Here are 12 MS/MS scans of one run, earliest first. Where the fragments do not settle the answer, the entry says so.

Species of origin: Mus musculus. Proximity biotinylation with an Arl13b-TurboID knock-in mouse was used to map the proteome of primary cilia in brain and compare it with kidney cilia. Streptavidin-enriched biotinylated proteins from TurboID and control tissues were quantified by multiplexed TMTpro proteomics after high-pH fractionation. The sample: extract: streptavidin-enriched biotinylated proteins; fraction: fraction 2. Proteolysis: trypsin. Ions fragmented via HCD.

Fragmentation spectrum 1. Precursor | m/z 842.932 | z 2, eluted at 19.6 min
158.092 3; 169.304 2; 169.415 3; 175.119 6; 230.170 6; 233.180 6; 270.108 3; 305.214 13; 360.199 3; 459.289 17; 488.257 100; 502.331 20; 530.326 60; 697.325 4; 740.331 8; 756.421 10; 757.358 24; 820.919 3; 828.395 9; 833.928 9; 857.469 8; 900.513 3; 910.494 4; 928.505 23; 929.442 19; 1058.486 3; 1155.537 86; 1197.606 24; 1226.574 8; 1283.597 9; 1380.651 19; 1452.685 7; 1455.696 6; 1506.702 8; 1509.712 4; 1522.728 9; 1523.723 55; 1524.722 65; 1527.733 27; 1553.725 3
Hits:
1. [TMTpro]-PGAPETAPGDGAGAGR [confident]
Mods: a TMTpro tag on the N-terminus
Source protein: Rho-associated protein kinase (Rock2, F8VPK5)
Residues whose order the peaks leave open: P8-D10, G11-A12, G13-G15
Annotation: 175.119 = y1; 360.199 = y4; 488.257 = y6; 757.358 = y9; 828.395 = y10; 929.442 = y11; 1058.486 = y12; 1155.537 = y13; 1226.574 = y14; 1283.597 = y15; 459.289 = b2; 530.326 = b3; 756.421 = b5; 857.469 = b6; 928.505 = b7; 1197.606 = b10; 158.092 = y1-NH3; 740.331 = y9-NH3; 910.494 = b7-H2O; 502.331 = a3; 900.513 = a7; 833.928 = p-H2O++; 270.108 = int PGD; 305.214 = intact tag

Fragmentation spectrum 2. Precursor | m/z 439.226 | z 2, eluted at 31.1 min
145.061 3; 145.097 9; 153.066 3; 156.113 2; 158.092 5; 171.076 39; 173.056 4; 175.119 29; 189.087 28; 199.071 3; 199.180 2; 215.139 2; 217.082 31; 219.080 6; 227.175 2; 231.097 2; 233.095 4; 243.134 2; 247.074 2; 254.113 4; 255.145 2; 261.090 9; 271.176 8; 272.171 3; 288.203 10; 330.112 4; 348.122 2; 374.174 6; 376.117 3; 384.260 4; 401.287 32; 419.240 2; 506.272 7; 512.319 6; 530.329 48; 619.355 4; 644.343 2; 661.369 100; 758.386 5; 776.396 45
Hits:
1. TDMELLR [confident]
Mods: none
Residues whose order the peaks leave open: none
Annotation: 175.119 = y1; 288.203 = y2; 401.287 = y3; 530.329 = y4; 661.369 = y5; 776.396 = y6; 217.082 = b2; 348.122 = b3; 158.092 = y1-NH3; 271.176 = y2-NH3; 384.260 = y3-NH3; 512.319 = y4-H2O; 644.343 = y5-NH3; 758.386 = y6-H2O; 199.071 = b2-H2O; 330.112 = b3-H2O; 189.087 = a2; 199.180 = int LL-CO; 215.139 = int EL-CO; 219.080 = int DM-CO; 227.175 = int LL; 233.095 = int ME-CO; 243.134 = int EL; 247.074 = int DM; 261.090 = int ME; 374.174 = int MEL; 376.117 = int DME

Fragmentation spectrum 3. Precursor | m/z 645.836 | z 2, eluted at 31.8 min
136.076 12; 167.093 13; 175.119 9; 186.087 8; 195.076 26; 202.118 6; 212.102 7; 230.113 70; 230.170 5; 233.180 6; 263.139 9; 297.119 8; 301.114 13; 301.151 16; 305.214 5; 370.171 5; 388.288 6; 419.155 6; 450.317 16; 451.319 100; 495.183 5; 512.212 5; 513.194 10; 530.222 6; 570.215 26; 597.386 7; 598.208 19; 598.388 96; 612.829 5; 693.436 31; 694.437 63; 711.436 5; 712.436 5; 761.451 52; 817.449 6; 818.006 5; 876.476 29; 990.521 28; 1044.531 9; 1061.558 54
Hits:
1. TQANDYFK[TMTpro] [confident]
Mods: a TMTpro tag on K8
Source protein: Serine/threonine-protein phosphatase 5 (Ppp5c, Q60676)
Residues whose order the peaks leave open: T1-Q2
Annotation: 451.319 = y1; 598.388 = y2; 761.451 = y3; 876.476 = y4; 990.521 = y5; 1061.558 = y6; 230.113 = b2; 301.151 = b3; 530.222 = b5; 1044.531 = y6-NH3; 212.102 = b2-H2O; 512.212 = b5-H2O; 513.194 = b5-NH3; 202.118 = a2; 186.087 = int AN; 301.114 = int AND; 136.076 = Y immonium; 305.214 = intact tag

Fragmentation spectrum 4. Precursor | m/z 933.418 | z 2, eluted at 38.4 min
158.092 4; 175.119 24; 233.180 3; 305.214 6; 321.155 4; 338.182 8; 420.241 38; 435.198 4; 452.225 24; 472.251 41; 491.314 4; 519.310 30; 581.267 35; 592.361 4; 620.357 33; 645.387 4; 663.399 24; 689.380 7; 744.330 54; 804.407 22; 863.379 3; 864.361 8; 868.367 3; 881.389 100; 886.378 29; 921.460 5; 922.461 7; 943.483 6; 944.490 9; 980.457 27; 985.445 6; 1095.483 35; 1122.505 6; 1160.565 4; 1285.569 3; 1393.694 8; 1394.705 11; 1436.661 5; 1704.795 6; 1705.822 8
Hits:
1. [TMTpro]-DVTC[Trioxidation]DVHYENYR [probable]
Mods: a TMTpro tag on the N-terminus and trioxidation on C4
Residues whose order the peaks leave open: none
Annotation: 175.119 = y1; 338.182 = y2; 452.225 = y3; 581.267 = y4; 744.330 = y5; 881.389 = y6; 980.457 = y7; 1095.483 = y8; 420.241 = b1; 519.310 = b2; 620.357 = b3; 886.378 = b5; 985.445 = b6; 1122.505 = b7; 1285.569 = b8; 158.092 = y1-NH3; 321.155 = y2-NH3; 435.198 = y3-NH3; 863.379 = y6-H2O; 864.361 = y6-NH3; 868.367 = b5-H2O; 491.314 = a2; 592.361 = a3; 305.214 = intact tag

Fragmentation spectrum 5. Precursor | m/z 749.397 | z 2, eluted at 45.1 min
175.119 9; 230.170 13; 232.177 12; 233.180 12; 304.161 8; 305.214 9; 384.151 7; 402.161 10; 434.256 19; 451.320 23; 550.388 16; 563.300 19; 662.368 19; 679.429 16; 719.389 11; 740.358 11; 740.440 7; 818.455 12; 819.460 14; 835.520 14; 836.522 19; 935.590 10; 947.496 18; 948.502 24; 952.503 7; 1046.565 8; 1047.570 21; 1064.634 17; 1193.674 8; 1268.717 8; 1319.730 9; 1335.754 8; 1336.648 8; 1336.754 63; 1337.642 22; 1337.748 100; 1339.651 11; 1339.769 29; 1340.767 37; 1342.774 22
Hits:
1. [TMTpro]-AFTQAELEER [possible]
Annotation: 175.119 = y1; 304.161 = y2; 952.503 = b6; 1047.570 = b7-H2O; 305.214 = intact tag

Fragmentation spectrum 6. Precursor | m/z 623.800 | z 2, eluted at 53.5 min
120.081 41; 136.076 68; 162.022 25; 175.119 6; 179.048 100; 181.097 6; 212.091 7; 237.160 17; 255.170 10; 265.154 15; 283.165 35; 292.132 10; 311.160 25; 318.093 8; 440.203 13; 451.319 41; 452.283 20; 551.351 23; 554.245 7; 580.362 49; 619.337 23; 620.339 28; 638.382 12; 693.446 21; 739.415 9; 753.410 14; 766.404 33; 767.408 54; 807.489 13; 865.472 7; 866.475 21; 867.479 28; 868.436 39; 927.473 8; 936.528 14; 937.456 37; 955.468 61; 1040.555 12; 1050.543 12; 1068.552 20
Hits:
1. [TMTpro]-FVSDDSIC[Carbamidomethyl] [confident]
Mods: a TMTpro tag on the N-terminus and carbamidomethylation on C8
Source protein: ATP-dependent 6-phosphofructokinase, platelet type (Pfkp, Q9WUA3)
Residues whose order the peaks leave open: none
Annotation: 179.048 = y1; 292.132 = y2; 452.283 = b1; 551.351 = b2; 638.382 = b3; 753.410 = b4; 868.436 = b5; 955.468 = b6; 1068.552 = b7; 937.456 = b6-H2O; 1050.543 = b7-H2O; 927.473 = a6; 1040.555 = a7; 318.093 = int SDD; 120.081 = F immonium

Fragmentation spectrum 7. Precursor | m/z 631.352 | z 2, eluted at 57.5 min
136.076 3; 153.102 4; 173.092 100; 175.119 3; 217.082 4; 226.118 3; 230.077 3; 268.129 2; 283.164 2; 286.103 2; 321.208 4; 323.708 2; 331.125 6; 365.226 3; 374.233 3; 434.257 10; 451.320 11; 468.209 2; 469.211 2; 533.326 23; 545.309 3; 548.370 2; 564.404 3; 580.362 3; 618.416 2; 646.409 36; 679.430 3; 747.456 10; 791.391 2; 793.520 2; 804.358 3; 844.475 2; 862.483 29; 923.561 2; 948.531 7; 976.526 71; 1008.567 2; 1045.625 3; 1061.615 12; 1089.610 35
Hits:
1. [TMTpro]-EVITDNLPG [confident]
Mods: a TMTpro tag on the N-terminus
Source protein: Vesicular inhibitory amino acid transporter (Slc32a1, O35633)
Residues whose order the peaks leave open: P8-G9
Annotation: 173.092 = y2; 434.257 = b1; 533.326 = b2; 646.409 = b3; 747.456 = b4; 862.483 = b5; 976.526 = b6; 1089.610 = b7; 844.475 = b5-H2O; 618.416 = a3; 948.531 = a6; 1061.615 = a7; 217.082 = int TD; 230.077 = int DN; 331.125 = int TDN

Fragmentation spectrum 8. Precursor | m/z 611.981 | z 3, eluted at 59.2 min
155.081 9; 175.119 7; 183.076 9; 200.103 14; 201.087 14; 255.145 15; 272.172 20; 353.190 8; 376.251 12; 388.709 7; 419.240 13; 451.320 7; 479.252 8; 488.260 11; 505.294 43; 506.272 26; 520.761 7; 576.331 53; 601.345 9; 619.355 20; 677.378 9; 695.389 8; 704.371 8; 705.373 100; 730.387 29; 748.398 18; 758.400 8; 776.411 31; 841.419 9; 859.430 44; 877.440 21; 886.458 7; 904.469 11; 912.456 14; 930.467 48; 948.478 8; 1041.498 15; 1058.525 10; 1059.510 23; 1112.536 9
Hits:
1. [TMTpro]-AEAEAQAE[Dehydrated]ELSFPR [likely]
2. [TMTpro]-AEAEAQAEE[Dehydrated]LSFPR [unlikely]
The fragments leave the site open.
Annotation (first sequence): 175.119 = y1; 272.172 = y2; 419.240 = y3; 506.272 = y4; 619.355 = y5; 748.398 = y6; 859.430 = y7; 930.467 = y8; 1058.525 = y9; 376.251 = b1; 505.294 = b2; 576.331 = b3; 705.373 = b4; 776.411 = b5; 904.469 = b6; 255.145 = y2-NH3; 488.260 = y4-H2O; 601.345 = y5-H2O; 730.387 = y6-H2O; 841.419 = y7-H2O; 912.456 = y8-H2O; 1041.498 = y9-NH3; 520.761 = y9-H2O++; 1112.536 = y10-NH3; 758.400 = b5-H2O; 886.458 = b6-H2O; 677.378 = a4; 155.081 = int AE[Dehydrated]-CO; 183.076 = int AE[Dehydrated]; 200.103 = int AQ; 201.087 = int EA

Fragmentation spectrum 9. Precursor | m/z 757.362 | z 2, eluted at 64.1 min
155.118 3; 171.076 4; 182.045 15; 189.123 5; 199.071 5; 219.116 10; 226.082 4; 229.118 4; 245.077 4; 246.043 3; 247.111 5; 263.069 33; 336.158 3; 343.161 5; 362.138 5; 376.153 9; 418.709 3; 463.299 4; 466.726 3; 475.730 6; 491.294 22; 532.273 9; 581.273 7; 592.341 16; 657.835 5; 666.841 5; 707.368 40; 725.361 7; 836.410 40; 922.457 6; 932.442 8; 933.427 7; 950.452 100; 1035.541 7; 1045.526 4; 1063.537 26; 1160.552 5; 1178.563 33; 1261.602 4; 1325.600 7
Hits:
1. [TMTpro]-WTDENIDM[Oxidation]VA [confident]
Mods: a TMTpro tag on the N-terminus and oxidation on M8
Source protein: Cytoplasmic dynein 1 heavy chain 1 (Dync1h1, Q9JHU4)
Residues whose order the peaks leave open: V9-A10
Annotation: 189.123 = y2; 336.158 = y3; 491.294 = b1; 592.341 = b2; 707.368 = b3; 836.410 = b4; 950.452 = b5; 1063.537 = b6; 1178.563 = b7; 1325.600 = b8; 932.442 = b5-H2O; 933.427 = b5-NH3; 1045.526 = b6-H2O; 1160.552 = b7-H2O; 1261.602 = b8-CH4SO; 463.299 = a1; 922.457 = a5; 1035.541 = a6; 725.361 = p-CH4SO++; 219.116 = int M[Oxidation]V-CO; 229.118 = int ID; 245.077 = int DE; 247.111 = int M[Oxidation]V; 263.069 = int DM[Oxidation]; 343.161 = int NID; 362.138 = int DM[Oxidation]V; 376.153 = int IDM[Oxidation]

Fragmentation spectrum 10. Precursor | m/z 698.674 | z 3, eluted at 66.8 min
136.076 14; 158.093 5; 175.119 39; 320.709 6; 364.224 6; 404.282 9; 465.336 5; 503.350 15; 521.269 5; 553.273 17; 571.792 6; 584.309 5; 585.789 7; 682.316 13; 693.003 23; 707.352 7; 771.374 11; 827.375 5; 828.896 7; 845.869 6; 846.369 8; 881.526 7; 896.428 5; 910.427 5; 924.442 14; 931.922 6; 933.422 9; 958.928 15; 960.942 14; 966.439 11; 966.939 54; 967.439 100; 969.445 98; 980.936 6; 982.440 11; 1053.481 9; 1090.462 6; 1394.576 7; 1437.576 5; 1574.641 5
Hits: no peptide assigned

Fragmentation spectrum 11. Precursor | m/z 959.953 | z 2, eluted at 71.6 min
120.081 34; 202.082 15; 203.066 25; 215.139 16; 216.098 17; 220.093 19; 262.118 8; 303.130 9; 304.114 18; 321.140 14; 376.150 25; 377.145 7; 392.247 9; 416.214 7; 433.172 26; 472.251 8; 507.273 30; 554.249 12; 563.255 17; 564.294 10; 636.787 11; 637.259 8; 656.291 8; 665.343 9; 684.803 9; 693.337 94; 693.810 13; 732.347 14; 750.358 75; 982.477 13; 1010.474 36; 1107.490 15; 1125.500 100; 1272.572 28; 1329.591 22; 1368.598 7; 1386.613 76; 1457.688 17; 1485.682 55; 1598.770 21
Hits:
1. [TMTpro]-SDGEGPYDFGGVLTNS [confident]
Mods: a TMTpro tag on the N-terminus
Source protein: Protein SCAI (Scai, Q8C8N2)
Residues whose order the peaks leave open: P6-Y7, N15-S16
Annotation: 220.093 = y2; 321.140 = y3; 392.247 = b1; 507.273 = b2; 564.294 = b3; 693.337 = b4; 750.358 = b5; 1010.474 = b7; 1125.500 = b8; 1272.572 = b9; 1329.591 = b10; 1386.613 = b11; 1485.682 = b12; 1598.770 = b13; 202.082 = y2-H2O; 203.066 = y2-NH3; 303.130 = y3-H2O; 304.114 = y3-NH3; 416.214 = y4-H2O; 732.347 = b5-H2O; 1107.490 = b8-H2O; 1368.598 = b11-H2O; 665.343 = a4; 982.477 = a7; 1457.688 = a12; 215.139 = int LT; 216.098 = int TN; 262.118 = int FGG; 376.150 = int PYD; 377.145 = int DFGG; 433.172 = int GPYD; 637.259 = int PYDFGG; 120.081 = F immonium

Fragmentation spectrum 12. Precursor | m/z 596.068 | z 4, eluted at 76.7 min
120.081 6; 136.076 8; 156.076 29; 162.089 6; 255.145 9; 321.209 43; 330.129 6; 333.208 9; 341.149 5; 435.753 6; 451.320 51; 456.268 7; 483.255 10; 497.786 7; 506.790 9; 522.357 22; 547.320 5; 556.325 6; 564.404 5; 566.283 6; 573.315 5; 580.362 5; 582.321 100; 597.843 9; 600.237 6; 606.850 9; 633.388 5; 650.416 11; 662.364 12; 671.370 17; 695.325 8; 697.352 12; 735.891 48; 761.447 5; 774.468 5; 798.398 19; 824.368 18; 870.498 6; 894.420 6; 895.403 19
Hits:
1. [TMTpro]-LQVEHTVTEEITDVDLVH [confident]
Mods: a TMTpro tag on the N-terminus
Residues whose order the peaks leave open: L1-E4, D15-L16
Annotation: 156.076 = y1; 255.145 = y2; 483.255 = y4; 582.321 = y5; 697.352 = y6; 798.398 = y7; 774.468 = b4; 456.268 = b5++; 506.790 = b6++; 556.325 = b7++; 606.850 = b8++; 671.370 = b9++; 735.891 = b10++; 497.786 = b6-H2O++; 547.320 = b7-H2O++; 597.843 = b8-H2O++; 662.364 = b9-H2O++; 330.129 = int DVD